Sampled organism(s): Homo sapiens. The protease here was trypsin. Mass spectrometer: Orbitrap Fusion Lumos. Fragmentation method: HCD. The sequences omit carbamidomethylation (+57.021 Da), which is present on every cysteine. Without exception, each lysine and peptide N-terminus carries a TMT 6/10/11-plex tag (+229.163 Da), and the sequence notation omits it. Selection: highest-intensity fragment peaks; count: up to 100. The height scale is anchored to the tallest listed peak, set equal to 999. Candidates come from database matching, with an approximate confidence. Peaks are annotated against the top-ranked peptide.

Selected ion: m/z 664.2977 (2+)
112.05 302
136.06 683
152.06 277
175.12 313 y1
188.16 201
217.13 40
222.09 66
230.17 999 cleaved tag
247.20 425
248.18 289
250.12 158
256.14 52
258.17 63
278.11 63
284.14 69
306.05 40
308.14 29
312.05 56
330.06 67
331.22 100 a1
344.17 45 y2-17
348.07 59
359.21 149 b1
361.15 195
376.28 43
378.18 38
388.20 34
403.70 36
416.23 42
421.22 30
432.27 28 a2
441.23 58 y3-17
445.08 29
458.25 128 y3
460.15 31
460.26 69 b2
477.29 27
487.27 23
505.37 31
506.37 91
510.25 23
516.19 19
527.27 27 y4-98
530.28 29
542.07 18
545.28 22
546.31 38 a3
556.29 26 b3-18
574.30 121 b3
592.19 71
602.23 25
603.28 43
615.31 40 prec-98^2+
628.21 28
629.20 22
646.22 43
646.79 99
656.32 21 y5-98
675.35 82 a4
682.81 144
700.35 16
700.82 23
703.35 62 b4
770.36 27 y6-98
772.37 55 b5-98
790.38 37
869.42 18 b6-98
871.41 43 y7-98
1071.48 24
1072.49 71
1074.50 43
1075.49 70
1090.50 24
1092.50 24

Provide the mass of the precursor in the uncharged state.
1326.581 Da, calculated as (m/z − 1.00728) × 2.

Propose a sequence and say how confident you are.
1. ETNES(+79.97)PWR 0.99